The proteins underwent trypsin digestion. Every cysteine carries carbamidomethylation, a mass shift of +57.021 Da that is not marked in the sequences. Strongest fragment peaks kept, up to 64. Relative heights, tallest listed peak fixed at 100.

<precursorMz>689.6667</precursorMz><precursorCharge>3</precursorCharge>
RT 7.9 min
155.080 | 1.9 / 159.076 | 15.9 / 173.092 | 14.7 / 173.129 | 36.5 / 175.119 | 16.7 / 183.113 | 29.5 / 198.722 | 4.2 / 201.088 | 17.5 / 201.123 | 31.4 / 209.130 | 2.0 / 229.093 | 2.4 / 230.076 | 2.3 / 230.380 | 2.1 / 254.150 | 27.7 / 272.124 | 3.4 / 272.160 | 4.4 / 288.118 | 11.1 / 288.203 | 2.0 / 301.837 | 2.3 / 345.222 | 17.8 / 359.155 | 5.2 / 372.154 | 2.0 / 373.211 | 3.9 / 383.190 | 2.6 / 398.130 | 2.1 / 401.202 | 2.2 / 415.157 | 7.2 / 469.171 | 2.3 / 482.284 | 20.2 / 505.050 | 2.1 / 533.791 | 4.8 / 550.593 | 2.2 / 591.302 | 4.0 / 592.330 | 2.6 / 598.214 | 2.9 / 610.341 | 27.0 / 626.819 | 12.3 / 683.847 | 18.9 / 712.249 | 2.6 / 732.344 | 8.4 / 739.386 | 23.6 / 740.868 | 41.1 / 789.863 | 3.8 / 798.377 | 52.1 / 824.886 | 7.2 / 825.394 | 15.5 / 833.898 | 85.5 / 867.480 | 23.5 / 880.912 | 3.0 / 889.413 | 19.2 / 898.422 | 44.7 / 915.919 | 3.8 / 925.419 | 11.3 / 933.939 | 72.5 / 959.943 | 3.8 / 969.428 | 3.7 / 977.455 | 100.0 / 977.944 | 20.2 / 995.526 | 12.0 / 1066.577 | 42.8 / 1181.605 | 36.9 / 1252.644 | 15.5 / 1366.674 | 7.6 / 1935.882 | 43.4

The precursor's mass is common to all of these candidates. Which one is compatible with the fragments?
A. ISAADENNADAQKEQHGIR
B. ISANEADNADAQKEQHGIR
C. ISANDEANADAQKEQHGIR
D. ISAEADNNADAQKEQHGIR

D = ISAEADNNADAQKEQHGIR. A count of matched b and y ions gives 22 for A, 21 for B, 21 for C and 25 for D.

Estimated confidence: 99%
Fragment matches: [(159.076, "int. SA"), (173.092, "int. AE-CO"), (173.129, "a2"), (175.119, "y1"), (183.113, "b2-H2O"), (201.088, "int. AE"), (201.123, "b2"), (229.093, "int. NN"), (230.076, "int. DN"), (254.150, "b3-H2O"), (272.124, "int. AEA"), (272.160, "b3"), (288.118, "int. SAE"), (288.203, "y2"), (345.222, "y3"), (359.155, "int. SAEA"), (372.154, "int. NADA"), (373.211, "a4"), (383.190, "b4-H2O"), (401.202, "b4"), (415.157, "int. ADNN"), (482.284, "y4"), (533.791, "y9^2"), (591.302, "y10^2"), (610.341, "y5"), (626.819, "y11^2"), (683.847, "y12^2"), (732.344, "y13-NH3^2"), (739.386, "y6"), (740.868, "y13^2"), (789.863, "y14-NH3^2"), (798.377, "y14^2"), (824.886, "y15-H2O^2"), (825.394, "y15-NH3^2"), (833.898, "y15^2"), (867.480, "y7"), (889.413, "y16-H2O^2"), (898.422, "y16^2"), (925.419, "y17-NH3^2"), (933.939, "y17^2"), (977.455, "y18^2"), (995.526, "y8"), (1066.577, "y9"), (1181.605, "y10"), (1252.644, "y11"), (1366.674, "y12"), (1935.882, "y18-H2O")]